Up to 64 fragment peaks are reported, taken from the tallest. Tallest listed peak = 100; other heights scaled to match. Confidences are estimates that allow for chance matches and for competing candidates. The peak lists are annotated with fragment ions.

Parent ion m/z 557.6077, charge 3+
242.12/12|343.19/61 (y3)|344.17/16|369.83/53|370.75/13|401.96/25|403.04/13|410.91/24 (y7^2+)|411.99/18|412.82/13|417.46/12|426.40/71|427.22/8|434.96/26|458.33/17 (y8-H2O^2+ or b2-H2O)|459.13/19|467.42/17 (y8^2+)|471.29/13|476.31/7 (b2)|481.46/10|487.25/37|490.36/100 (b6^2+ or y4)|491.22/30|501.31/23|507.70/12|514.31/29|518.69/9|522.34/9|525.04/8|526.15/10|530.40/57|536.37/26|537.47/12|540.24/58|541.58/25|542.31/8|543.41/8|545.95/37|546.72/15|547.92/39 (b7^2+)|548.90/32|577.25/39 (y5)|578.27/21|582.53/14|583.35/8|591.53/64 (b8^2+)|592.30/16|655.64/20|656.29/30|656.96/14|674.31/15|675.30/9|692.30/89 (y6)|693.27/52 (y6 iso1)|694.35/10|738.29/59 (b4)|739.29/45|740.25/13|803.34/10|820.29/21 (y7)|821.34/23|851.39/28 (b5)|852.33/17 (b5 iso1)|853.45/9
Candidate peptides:
* [+229.1629]-M[+15.9949]VDM[+15.9949]LQDSFPAR: 99%
Modifications: a TMT 6/10/11-plex tag on the N-terminus, oxidation on M1 and oxidation on M4 | Chemical formula: C68[13C]4H116N17[15N]O23S2 | Explained intensity: 38% | Backbone bonds with an ion: 7 of 11 | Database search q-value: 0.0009 | From protein: Retinaldehyde-binding protein 1 (Rlbp1, Q9Z275) | Protein positions: 223-234 | Taxon: Mus musculus | Residues whose order the peaks leave open: M1-V2, D3-M4, P10-R12

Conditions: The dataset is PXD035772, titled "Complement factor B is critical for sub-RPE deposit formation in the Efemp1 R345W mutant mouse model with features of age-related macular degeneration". Sample from Mus musculus. The proteins were cleaved with trypsin. Instrument = Orbitrap Fusion Lumos; fragmentation = CID. Fragment m/z values are accurate only to about 0.5.